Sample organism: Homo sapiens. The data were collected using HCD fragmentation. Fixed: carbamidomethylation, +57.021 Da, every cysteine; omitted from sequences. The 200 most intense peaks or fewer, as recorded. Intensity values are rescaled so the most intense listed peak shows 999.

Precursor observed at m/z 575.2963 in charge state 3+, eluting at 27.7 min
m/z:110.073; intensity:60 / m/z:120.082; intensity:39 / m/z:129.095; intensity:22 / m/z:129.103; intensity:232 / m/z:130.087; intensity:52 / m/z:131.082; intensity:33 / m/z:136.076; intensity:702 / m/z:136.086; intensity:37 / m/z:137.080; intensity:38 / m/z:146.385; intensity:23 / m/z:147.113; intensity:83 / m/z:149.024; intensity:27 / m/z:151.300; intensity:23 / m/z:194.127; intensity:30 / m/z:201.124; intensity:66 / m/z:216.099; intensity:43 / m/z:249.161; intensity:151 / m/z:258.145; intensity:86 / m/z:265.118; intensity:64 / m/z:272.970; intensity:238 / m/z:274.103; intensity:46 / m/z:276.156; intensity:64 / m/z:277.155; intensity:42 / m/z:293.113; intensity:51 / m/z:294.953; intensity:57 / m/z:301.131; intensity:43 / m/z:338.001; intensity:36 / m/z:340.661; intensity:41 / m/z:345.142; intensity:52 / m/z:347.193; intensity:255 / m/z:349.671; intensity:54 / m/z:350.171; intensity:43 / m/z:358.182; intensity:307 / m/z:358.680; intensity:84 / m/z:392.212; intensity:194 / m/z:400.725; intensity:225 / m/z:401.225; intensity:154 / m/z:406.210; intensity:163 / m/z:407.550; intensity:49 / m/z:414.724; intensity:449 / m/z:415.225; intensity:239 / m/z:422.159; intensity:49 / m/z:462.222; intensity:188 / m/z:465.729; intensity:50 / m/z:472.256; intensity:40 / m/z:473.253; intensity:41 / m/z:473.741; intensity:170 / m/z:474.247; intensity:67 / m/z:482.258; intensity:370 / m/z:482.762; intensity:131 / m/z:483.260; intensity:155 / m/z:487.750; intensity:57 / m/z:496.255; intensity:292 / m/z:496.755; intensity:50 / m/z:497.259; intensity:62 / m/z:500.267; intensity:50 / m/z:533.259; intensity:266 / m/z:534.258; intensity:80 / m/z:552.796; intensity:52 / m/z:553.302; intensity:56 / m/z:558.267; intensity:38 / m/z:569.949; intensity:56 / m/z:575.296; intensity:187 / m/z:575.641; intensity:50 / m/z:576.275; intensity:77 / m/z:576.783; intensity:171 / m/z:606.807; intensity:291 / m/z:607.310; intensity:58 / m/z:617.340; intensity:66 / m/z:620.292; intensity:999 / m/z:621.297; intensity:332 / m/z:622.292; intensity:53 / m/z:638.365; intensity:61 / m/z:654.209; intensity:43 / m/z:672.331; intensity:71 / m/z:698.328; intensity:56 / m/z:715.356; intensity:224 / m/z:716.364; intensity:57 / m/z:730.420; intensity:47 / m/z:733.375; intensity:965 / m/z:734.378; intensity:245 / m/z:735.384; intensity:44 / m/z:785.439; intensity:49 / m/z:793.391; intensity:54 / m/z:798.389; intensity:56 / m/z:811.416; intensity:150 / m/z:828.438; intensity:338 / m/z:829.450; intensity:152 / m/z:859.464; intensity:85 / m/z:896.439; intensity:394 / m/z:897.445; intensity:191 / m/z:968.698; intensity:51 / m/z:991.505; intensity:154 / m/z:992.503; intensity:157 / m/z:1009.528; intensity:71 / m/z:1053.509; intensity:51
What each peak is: 110.073 imm. H; 129.103 y1-H2O; 130.087 y1-NH3; 136.076 imm. Y; 137.080 imm. Y isotope; 147.113 y1; 201.124 LS internal; 216.099 TN internal; 249.161 LY-CO internal; 258.145 y2-H2O; 274.103 SAD internal; 276.156 y2; 277.155 LY internal; 301.131 YH internal; 345.142 SADA internal; 347.193 y3; 349.671 b6-NH3++; 350.171 b6-NH3++ isotope; 358.182 b6++; 358.680 b6++ isotope; 406.210 b7-NH3++; 414.724 b7++; 415.225 b7++ isotope; 462.222 y4; 482.258 b4-H2O; 483.260 b4-H2O isotope; 496.255 b8++; 496.755 b8++ isotope; 497.259 b8++ 2nd isotope; 500.267 b4; 533.259 y5; 534.258 y5 isotope; 552.796 b9++; 553.302 b9++ isotope; 575.296 p+++; 620.292 y6; 621.297 y6 isotope; 672.331 y12-H2O++; 698.328 b6-NH3; 715.356 b6; 716.364 b6 isotope; 733.375 y7; 734.378 y7 isotope; 735.384 y7 2nd isotope; 798.389 y14++; 811.416 b7-NH3; 828.438 b7; 896.439 y8; 897.445 y8 isotope; 991.505 b8; 992.503 y9-NH3; 1009.528 y9
First choice: KAYHTNLYLSADAEK (confident)
Precursor error: +5.4 ppm; Taxon: Homo sapiens; Measured neutral mass: 1722.867 Da; Order not shown by the fragments: A2-H4, T5-N6